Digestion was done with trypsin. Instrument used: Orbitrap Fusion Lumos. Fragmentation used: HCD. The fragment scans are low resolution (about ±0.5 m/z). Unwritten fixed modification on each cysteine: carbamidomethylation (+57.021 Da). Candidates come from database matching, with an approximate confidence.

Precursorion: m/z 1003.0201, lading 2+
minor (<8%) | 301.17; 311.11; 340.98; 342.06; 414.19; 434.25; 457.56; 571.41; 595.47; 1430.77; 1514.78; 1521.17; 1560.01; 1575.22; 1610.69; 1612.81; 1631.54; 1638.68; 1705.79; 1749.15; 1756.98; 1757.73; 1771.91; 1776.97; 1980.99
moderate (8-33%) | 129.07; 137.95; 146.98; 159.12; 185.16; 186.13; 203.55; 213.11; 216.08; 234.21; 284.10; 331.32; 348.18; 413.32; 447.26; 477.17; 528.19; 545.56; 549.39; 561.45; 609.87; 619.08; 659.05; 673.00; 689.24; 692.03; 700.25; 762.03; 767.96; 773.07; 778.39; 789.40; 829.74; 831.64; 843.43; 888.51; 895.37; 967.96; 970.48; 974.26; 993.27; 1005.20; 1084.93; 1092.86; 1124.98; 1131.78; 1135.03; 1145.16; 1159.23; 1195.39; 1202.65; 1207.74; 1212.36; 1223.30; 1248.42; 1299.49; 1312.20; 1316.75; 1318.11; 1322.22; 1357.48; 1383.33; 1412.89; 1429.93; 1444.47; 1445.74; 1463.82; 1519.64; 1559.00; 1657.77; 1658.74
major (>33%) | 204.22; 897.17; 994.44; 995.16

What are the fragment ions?
mz,ion
129.07,y1-H2O
146.98,y1
185.16,a2
213.11,b2
216.08,y2-H2O
234.21,y2
284.10,b3
348.18,y3
413.32,b4
414.19,b4 M+1
447.26,y4
561.45,y5
659.05,y12++
689.24,b6
843.43,b8-NH3
897.17,y16++
994.44,parent-H2O++
1202.65,y11
1299.49,y12-NH3
1316.75,y12
1657.77,b15
1658.74,b15 M+1
1771.91,b16

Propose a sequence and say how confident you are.
IVAEYLNGAVREENVNSK
ID confidence: almost certain, 99%
Other contenders: none

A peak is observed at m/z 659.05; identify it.
The ion observed at m/z 659.05 is y12++. It represents the last 12 residues (NGAVREENVNSK), charge 2+.